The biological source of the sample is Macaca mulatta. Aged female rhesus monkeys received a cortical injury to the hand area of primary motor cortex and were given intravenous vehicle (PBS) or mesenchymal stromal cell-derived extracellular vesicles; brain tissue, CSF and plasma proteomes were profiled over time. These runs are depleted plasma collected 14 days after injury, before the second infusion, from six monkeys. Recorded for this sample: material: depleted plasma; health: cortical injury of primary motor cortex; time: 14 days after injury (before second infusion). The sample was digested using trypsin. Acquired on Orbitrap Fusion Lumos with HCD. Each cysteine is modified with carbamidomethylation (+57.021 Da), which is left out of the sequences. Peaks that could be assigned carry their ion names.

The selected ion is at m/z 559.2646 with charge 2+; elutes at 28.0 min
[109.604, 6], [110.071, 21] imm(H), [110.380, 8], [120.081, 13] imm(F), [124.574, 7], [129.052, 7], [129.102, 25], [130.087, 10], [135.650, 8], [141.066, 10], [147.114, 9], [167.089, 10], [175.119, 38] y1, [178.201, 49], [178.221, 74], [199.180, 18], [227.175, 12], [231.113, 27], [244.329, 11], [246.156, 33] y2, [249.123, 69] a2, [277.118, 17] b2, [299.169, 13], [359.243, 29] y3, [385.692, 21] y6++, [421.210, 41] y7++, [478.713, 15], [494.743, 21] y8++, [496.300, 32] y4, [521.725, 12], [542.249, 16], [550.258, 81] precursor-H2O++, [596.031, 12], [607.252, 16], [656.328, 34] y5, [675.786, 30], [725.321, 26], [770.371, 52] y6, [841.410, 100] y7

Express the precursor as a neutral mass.
1116.515 Da, where the mass equals 2 times (m/z − 1.00728).

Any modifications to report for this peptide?
Negative.

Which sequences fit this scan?
EFANCHLAR (99%)

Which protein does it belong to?
Serotransferrin (EGK_12095, G7MJR4), residues 592 to 600; it is shared, with other genes numbering 1.